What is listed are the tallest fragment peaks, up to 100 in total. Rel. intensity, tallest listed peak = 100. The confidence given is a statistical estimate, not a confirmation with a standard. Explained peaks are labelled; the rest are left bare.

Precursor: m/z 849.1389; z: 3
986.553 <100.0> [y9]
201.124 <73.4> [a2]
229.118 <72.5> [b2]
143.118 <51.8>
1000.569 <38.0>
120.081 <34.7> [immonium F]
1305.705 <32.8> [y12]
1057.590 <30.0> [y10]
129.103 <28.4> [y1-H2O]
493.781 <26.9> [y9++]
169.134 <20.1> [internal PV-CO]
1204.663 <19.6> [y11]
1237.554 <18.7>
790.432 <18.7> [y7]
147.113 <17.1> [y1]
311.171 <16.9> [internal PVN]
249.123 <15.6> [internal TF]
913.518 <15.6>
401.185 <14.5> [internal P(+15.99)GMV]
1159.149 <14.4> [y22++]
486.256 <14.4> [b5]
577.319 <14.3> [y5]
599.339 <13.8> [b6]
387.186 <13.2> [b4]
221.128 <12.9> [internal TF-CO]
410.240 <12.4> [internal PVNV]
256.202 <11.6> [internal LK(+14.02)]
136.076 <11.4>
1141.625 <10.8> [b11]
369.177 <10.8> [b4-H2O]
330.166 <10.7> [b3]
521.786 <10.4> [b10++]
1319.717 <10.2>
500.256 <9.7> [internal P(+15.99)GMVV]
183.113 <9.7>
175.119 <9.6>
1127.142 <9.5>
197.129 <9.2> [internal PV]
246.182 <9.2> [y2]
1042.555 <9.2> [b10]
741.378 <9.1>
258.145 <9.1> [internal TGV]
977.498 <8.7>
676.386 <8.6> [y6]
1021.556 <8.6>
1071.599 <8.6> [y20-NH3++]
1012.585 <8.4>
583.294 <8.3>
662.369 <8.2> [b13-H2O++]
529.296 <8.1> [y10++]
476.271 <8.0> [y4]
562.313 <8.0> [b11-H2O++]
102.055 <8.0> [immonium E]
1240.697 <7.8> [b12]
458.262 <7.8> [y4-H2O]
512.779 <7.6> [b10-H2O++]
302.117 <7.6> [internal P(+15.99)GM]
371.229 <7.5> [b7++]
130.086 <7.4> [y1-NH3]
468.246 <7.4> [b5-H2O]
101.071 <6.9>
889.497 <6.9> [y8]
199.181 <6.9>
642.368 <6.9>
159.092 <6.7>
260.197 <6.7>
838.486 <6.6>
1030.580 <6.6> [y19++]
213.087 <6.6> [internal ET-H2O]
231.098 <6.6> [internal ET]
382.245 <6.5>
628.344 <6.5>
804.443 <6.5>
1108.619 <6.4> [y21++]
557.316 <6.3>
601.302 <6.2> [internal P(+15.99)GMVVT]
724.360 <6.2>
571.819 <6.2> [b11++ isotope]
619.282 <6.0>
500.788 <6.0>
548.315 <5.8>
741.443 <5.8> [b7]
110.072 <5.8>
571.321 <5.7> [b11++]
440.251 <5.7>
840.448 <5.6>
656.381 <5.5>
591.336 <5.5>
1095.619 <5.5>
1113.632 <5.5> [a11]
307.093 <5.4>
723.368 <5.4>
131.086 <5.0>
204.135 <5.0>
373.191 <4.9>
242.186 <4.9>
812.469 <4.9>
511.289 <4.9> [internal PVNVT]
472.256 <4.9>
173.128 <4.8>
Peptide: VETGVLK(+14.02)P(+15.99)GMVVTFAPVNVTTEVK
ID confidence: 0.65
Other possibilities: VETGVLK(+14.02)PGM(+15.99)VVTFAPVNVTTEVK, 0.20

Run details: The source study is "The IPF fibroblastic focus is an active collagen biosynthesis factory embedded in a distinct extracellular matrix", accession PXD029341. Origin (species): Homo sapiens. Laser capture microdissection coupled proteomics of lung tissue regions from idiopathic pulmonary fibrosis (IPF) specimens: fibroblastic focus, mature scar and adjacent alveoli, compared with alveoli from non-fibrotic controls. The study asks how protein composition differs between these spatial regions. Sample details: material: lung tissue, laser capture microdissected; clinical group: non-fibrotic control. The proteins underwent trypsin digestion. These are HCD spectra acquired on Q Exactive HF.